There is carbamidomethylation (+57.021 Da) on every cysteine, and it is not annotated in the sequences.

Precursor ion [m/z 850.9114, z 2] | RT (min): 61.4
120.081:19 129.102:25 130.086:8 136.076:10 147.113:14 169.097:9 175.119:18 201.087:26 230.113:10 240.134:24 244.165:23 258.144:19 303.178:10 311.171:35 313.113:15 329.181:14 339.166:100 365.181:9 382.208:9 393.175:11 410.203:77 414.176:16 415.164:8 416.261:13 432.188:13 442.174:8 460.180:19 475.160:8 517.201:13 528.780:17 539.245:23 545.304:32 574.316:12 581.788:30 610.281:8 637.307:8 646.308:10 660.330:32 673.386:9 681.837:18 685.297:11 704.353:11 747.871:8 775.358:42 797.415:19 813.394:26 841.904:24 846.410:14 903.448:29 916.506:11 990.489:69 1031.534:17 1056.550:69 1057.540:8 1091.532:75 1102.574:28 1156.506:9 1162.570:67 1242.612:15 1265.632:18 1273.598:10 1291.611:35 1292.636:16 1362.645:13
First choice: [Gln->pyro-Glu]-QNLAEATSKDDEIQR 99%
Modified residues: cyclisation to pyroglutamate on the N-terminus
Formula: C69H113N21O29
Theoretical neutral mass: 1699.8013 Da
Explained intensity: 57%
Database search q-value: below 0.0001
Neutral mass: 1699.808 Da
Fragment annotation: b3 = 339.166 | b4 = 410.203 | y9 = 1091.532 | y8 = 990.489 | y10 = 1162.570 | y6 = 775.358 | y11 = 1291.611 | a3 = 311.171 | y4 = 545.304 | y5 = 660.330 | y10++ = 581.788 | y7 = 903.448 | internal-AE = 201.087 | precursor-H2O++ = 841.904 | b5 = 539.245 | y1 = 175.119 | y3 = 416.261 | y12 = 1362.645 | b4-NH3 = 393.175 | y11-H2O = 1273.598 | y2 = 303.178 | y11++ = 646.308 | a4 = 382.208 | b11 = 1156.506 | b6 = 610.281 | y11-H2O++ = 637.307

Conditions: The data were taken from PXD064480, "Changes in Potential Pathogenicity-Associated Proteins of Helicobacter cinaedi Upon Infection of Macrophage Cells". The sample was sourced from Helicobacter cinaedi CCUG 18818 = ATCC BAA-847. Sample conditions: strain: ATCC BAA-847. Peptides were generated by digestion with trypsin. The instrument in this experiment was Q Exactive HF.